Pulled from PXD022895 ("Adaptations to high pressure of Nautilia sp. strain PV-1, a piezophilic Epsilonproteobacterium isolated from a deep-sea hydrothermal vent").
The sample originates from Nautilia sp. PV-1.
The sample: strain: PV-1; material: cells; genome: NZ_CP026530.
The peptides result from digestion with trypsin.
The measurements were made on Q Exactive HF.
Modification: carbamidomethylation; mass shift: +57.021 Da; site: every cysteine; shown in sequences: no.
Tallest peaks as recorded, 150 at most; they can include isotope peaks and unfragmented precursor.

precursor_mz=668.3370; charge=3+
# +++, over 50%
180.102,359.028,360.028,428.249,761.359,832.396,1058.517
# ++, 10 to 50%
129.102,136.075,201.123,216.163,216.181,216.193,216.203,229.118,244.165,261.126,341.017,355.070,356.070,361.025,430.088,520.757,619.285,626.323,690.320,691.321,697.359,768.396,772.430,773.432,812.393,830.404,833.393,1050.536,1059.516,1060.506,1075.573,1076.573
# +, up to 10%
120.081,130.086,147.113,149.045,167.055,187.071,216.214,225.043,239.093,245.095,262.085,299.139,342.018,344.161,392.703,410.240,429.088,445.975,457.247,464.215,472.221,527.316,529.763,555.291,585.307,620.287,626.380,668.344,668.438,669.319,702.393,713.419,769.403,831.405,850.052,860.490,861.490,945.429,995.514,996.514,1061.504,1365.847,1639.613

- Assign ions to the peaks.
  147.11 y1 +K
619.29 y5
690.32 y6 +A
761.36 y7 +A
832.40 y8 +A
1060.51 y10 +DI
457.25 b4
585.31 b5 +Q
830.40 b8 +SGT
1058.52 b10 +ID
129.10 y1-H2O
130.09 y1-NH3
555.29 y5-CH4SO
626.32 y6-CH4SO
697.36 y7-CH4SO
768.40 y8-CH4SO
996.51 y10-CH4SO
812.39 b8-H2O
344.16 int(PM(+15.99)V)
472.22 int(PM(+15.99)VQ)
620.29 y5 13C
691.32 y6 13C
769.40 y8-CH4SO 13C
831.41 b8 13C
833.39 y8 13C
1059.52 b10 13C
1061.50 y10 13C

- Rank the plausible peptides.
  {"IPM(+15.99)VQSGTIDIAAASM(+15.99)THK": "very high"}

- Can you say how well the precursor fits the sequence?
  The m/z should be 668.3361 in theory, so the error is +1.4 ppm.